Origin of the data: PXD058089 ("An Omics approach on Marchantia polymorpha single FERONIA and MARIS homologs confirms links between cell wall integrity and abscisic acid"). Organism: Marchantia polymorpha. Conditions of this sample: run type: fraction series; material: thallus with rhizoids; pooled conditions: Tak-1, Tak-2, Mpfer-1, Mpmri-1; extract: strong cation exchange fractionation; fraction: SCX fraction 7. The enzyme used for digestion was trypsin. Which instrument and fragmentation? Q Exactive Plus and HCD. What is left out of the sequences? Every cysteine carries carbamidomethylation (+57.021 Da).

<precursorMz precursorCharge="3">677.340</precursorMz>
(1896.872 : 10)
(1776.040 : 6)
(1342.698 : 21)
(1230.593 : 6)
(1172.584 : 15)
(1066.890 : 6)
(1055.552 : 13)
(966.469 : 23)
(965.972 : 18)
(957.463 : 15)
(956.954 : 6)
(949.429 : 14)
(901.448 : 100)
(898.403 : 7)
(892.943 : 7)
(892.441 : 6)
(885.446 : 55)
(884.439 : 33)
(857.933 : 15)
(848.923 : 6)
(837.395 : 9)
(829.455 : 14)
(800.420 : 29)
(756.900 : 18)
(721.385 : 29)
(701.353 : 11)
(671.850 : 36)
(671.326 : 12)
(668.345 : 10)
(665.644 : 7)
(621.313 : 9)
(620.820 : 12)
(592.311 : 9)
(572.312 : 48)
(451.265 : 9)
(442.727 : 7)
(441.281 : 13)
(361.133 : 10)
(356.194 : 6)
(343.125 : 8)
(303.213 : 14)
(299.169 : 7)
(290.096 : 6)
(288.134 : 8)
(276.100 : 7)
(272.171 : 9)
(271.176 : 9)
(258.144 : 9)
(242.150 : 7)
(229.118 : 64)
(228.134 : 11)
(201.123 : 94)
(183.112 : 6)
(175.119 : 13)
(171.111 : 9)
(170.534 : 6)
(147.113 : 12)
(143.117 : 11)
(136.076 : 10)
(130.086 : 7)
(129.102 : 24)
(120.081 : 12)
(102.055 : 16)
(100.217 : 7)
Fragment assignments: immonium E at 102.055; y1-H2O+ at 129.102; y1-NH3+ at 130.086; int(AV-CO) at 143.117; y1+ at 147.113; int(AV) at 171.111; a2+ at 201.123; int(AVG) at 228.134; b2+ at 229.118; int(KE) at 258.144; int(SDS) at 290.096; y2+ at 303.213; int(SDSA) at 361.133; y5+ at 572.312; y12++ at 671.850; y6+ at 701.353; y13++ at 721.385; y14++ at 756.900; y15++ at 800.420; y7+ at 829.455; y16-H2O++ at 848.923; y16++ at 857.933; y17-H2O++ at 892.441; y17-NH3++ at 892.943; y17++ at 901.448; y18-NH3++ at 957.463; y18++ at 965.972; y18++ iso1 at 966.469; y10+ at 1172.584; y12+ at 1342.698
Peptide call: VESDSAVGIDEVKEPGDRK, probability 0.99
PTMs: none | Monoisotopic mass: 2028.9964 Da | Share of listed intensity explained: 66% | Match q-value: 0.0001 | Taxon: Marchantia polymorpha | Measured neutral mass: 2028.998 Da